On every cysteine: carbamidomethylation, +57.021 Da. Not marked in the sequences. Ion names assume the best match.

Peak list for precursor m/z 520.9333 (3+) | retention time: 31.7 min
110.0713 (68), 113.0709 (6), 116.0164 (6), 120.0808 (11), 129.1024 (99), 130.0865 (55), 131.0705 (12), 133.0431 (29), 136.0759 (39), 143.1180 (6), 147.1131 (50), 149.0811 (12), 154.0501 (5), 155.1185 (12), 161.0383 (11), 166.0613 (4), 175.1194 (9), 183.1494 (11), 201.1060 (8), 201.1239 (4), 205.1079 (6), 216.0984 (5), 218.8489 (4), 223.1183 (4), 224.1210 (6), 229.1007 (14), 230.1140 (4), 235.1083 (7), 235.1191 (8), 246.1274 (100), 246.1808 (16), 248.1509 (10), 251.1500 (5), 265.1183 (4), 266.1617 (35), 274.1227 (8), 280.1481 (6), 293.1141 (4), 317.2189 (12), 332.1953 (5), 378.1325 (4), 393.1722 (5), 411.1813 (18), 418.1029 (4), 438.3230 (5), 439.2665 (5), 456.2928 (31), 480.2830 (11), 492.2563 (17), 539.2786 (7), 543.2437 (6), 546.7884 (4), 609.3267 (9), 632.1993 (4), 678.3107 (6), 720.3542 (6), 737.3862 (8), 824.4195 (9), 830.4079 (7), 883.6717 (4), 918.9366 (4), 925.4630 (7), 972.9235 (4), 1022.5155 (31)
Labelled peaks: imm H (110.0713); y1-18 (129.1024); y1-17 (130.0865); a1 (133.0431); imm Y (136.0759); y1 (147.1131); internal SQ (216.0984); internal YA (235.1083); a2 (246.1274); y2 (246.1808); internal IH (251.1500); internal EY-28 (265.1183); internal HK (266.1617); b2 (274.1227); internal EY (293.1141); y3 (317.2189); b3-18 (393.1722); b3 (411.1813); y4 (480.2830); b4 (539.2786); internal PTSQE (543.2437); y5 (609.3267); b6-17 (720.3542); b6 (737.3862); b7 (824.4195); y8 (925.4630); y9 (1022.5155)
Sequence: CIHKPTSQEYAVK [0.99]
Modified residues: only the fixed ones; Elemental formula: C68H109N19O21S; Calculated monoisotopic mass: 1559.7766 Da; Precursor mass error: +0.9 ppm; Explained intensity: 70%; From protein: Phosphorylase b kinase gamma catalytic chain, skeletal muscle/heart isoform (PHKG1, Q16816); Residues: 37-49; Taxon: Homo sapiens; Order not fixed by the main ion series: C1-I2

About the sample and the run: The biological material was derived from Homo sapiens. The sample: clinical group: histologically normal; time: adult; material: heart; extract: basic reversed-phase peptide fractionation; method: basic reversed-phase fractionation, LTQ Orbitrap Elite; fraction: 13. Proteolytic enzyme: trypsin. Which fragmentation method? HCD.